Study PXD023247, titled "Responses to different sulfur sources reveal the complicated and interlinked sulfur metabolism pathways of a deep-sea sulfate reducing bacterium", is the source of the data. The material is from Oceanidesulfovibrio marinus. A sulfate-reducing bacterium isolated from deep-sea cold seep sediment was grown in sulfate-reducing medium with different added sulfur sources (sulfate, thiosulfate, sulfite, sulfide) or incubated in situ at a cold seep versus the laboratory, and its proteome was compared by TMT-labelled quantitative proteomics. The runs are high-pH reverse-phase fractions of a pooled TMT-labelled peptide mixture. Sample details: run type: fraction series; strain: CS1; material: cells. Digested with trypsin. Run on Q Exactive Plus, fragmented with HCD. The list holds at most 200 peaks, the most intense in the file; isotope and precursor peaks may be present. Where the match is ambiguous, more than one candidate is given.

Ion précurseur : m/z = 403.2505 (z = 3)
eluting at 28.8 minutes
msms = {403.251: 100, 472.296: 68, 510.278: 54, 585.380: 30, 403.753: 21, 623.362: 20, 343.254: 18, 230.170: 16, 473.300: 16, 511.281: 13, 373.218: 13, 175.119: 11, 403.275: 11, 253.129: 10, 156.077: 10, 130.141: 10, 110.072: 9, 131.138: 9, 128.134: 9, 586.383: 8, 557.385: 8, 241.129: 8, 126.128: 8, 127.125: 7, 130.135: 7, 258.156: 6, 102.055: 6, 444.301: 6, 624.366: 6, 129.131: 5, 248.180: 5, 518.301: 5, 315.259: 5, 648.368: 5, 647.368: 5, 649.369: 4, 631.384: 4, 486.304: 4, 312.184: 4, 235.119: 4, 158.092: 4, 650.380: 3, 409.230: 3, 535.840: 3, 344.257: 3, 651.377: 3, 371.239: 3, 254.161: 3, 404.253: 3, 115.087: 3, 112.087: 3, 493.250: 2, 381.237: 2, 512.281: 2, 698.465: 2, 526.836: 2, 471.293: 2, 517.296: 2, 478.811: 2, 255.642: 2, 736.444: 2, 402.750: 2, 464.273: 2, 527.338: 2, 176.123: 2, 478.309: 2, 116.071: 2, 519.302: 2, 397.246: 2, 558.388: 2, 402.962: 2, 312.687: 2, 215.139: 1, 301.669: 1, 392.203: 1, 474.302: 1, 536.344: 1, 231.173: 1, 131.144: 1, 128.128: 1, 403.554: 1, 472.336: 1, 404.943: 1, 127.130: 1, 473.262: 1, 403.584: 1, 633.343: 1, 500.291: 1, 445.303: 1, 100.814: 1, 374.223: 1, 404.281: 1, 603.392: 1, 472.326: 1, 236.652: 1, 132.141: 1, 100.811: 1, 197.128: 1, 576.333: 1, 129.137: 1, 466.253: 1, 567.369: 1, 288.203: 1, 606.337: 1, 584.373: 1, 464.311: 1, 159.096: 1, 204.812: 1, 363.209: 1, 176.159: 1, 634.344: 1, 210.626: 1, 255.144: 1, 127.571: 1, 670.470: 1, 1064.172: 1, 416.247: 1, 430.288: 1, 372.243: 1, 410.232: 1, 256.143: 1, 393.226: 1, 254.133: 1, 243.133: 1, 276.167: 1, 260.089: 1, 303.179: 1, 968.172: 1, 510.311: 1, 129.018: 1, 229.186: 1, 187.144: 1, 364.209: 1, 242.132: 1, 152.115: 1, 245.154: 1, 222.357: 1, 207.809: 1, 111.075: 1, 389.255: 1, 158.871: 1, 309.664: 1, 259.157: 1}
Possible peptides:
  [TMT6plex]-IEIITRPH [secure]
Modified residues: a TMT 6/10/11-plex tag on the N-terminus
Chemical formula: C52[13C]4H95N14[15N]O14
Precursor error: +0.8 ppm
Matched intensity: 73%
Cleavages seen: 7 of 7
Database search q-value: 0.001
Source protein: P-II family nitrogen regulator (DQK91_05085, A0A6P1ZKB1)
Position in protein: 4-11
Species: Oceanidesulfovibrio marinus
Measured neutral mass: 1206.730 Da
Peptide ends: one end was not made by the enzyme
Peaks accounted for:
- 156.077: y1
- 253.129: y2
- 409.230: y3
- 510.278: y4
- 255.642: y4²⁺
- 623.362: y5
- 312.184: y5²⁺
- 736.444: y6
- 343.254: b1
- 472.296: b2
- 585.380: b3
- 698.465: b4
- 478.309: b6²⁺
- 526.836: b7²⁺
- 235.119: y2-H2O
- 392.203: y3-NH3
- 493.250: y4-NH3
- 606.337: y5-NH3
- 303.179: y5-H2O²⁺
- 567.369: b3-H2O
- 315.259: a1
- 444.301: a2
- 557.385: a3
- 670.470: a4
- 397.246: parent-H2O³⁺
- 403.251: parent³⁺
- 187.144: internal-IT-CO
- 197.128: internal-IT-H2O
- 215.139: internal-IT
- 243.133: internal-EI
- 254.161: internal-RP
- 258.156: internal-TR
- 371.239: internal-ITR
- 102.055: imm(E)
- 110.072: imm(H)
- 112.087: imm(R-NH3)
- 230.170: cleaved tag
- 126.128: tag reporter
- 127.125: tag reporter
- 127.130: tag reporter
- 128.128: tag reporter
- 128.134: tag reporter
- 129.131: tag reporter
- 129.137: tag reporter
- 130.135: tag reporter
- 130.141: tag reporter
- 131.138: tag reporter
- 131.144: tag reporter
- 111.075: imm(H)+i
- 132.141: tag reporter+i
- 231.173: cleaved tag+i
- 254.133: y2+i
- 256.143: y4²⁺+i
- 259.157: internal-TR+i
- 312.687: y5²⁺+i
- 344.257: b1+i
- 372.243: internal-ITR+i
- 403.584: parent³⁺+i
- 410.232: y3+i
- 445.303: a2+i
- 478.811: b6²⁺+i
- 511.281: y4+i
- 512.281: y4+2i
- 527.338: b7²⁺+i
- 558.388: a3+i
- 586.383: b3+i
- 624.366: y5+i